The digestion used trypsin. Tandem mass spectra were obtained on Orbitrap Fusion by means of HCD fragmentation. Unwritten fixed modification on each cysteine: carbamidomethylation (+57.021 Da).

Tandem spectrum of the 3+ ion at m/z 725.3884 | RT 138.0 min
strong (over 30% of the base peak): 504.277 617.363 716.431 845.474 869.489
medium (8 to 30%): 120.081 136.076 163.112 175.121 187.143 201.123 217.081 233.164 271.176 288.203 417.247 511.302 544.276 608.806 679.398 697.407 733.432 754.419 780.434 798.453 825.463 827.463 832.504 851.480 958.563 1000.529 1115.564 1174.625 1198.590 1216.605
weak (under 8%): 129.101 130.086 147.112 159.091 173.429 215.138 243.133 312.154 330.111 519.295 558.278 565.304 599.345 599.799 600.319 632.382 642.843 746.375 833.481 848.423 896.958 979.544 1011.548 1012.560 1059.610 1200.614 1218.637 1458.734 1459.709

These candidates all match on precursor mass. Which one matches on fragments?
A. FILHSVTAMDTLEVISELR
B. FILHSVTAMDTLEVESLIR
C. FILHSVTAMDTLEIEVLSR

A fits best.

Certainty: 99%
Explained peaks: immonium F at 120.081 | y_1 at 175.121 | internal TL-CO at 187.143 | internal VT at 201.123 | internal TL at 215.138 | internal DT at 217.081 | a_2 at 233.164 | internal LE at 243.133 | y_2-NH3 at 271.176 | y_2 at 288.203 | y_3 at 417.247 | y_4 at 504.277 | b_4 at 511.302 | b_10(2+) at 558.278 | y_5-H2O at 599.345 | b_11-H2O(2+) at 599.799 | b_11(2+) at 608.806 | y_5 at 617.363 | b_6-H2O at 679.398 | b_6 at 697.407 | y_6 at 716.431 | b_7-H2O at 780.434 | b_7 at 798.453 | y_7-H2O at 827.463 | y_7 at 845.474 | b_8-H2O at 851.480 | b_8 at 869.489 | y_8 at 958.563 | b_9 at 1000.529 | y_9 at 1059.610 | b_10 at 1115.564 | y_10 at 1174.625 | b_11-H2O at 1198.590 | b_11 at 1216.605 | b_13 at 1458.734